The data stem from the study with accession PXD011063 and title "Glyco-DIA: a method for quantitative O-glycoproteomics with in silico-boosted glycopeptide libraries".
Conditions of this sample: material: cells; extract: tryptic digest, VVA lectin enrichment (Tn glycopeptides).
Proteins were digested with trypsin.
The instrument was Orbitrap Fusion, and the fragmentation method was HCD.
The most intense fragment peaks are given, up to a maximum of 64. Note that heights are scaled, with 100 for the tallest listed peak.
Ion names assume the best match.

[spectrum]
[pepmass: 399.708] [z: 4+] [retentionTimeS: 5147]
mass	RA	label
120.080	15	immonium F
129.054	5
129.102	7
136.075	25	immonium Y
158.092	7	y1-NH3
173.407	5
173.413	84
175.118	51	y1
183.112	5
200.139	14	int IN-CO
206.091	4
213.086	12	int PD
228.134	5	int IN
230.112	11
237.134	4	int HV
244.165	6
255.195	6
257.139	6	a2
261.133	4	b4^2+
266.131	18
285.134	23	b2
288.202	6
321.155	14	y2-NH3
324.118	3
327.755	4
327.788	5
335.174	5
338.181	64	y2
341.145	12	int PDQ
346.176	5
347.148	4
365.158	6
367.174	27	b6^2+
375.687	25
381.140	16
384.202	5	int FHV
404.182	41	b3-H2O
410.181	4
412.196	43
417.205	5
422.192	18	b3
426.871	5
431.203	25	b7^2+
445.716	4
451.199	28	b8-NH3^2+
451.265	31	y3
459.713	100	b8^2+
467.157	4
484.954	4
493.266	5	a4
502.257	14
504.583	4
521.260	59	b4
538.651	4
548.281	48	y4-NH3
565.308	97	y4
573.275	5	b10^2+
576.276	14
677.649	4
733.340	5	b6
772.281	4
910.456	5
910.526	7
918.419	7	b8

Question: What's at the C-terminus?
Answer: R, arginine.

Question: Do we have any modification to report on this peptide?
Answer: No, none to report.

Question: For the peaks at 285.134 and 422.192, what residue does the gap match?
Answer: Gap: 137.058 | Match: histidine (H) | Residue mass: 137.059

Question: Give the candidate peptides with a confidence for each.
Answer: HFHVPDQGINIYR (99%)